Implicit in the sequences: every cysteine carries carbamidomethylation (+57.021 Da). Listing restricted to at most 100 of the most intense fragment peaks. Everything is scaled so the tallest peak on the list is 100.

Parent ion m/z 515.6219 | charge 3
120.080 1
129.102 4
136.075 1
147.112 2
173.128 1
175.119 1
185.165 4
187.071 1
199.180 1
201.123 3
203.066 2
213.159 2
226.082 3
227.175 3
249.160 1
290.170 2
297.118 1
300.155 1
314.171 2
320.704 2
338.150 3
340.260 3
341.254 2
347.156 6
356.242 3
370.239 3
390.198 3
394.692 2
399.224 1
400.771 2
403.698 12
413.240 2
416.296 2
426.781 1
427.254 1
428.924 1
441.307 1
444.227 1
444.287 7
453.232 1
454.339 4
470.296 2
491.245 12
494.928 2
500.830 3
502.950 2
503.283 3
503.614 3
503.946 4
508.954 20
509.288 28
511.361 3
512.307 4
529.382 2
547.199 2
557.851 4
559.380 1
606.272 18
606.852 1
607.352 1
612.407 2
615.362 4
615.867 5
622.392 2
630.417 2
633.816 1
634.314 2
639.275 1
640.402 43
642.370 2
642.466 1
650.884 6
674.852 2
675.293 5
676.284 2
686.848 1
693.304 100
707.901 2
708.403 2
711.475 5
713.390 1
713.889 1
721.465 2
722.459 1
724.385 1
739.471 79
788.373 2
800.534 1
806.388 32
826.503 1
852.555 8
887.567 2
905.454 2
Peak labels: y1 +K = 147.11; y3 +NE = 390.20; y4 +T = 491.25; y5 +D = 606.27; y6 +S = 693.30; y6(2+) = 347.16; y7 +I = 806.39; y7(2+) = 403.70; y8 +V = 905.45; y8(2+) = 453.23; b3 +KVL = 341.25; b4 +L = 454.34; b5 +G = 511.36; b6 +E = 640.40; b6(2+) = 320.70; b7 +V = 739.47; b7(2+) = 370.24; b8 +I = 852.56; b8(2+) = 426.78; b9(2+) +S = 470.30; y1-H2O = 129.10; y6-H2O = 675.29; y6-NH3 = 676.28; y6-H2O(2+) = 338.15; y7-H2O = 788.37; y7-H2O(2+) = 394.69; y8-H2O(2+) = 444.23; b6-H2O = 622.39; b7-H2O = 721.47; a6 = 612.41; a7 = 711.48; int(IS-CO) = 173.13; int(VL-CO) = 185.17; int(GE) = 187.07; int(LL-CO) = 199.18; int(IS) = 201.12; int(SD) = 203.07; int(VL) = 213.16; int(LL) = 227.18; int(LGE) = 300.16; int(LGEV) = 399.22; int(LLGE) = 413.24
Best candidate: KVLLGEVISDTNEK - very high, 99%
Chemical formula: C67H117N17O24
Monoisotopic mass: 1543.8457 Da
Error: -1.2 ppm
Explained intensity: 71%
Cleavages seen: 10 of 13
Observed mass: 1543.844 Da
Order not fixed by the main ion series: K1-L3, N12-E13

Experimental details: Sample conditions: run type: standard. Tandem mass spectra were obtained by HCD. The sample consists of synthetic peptides.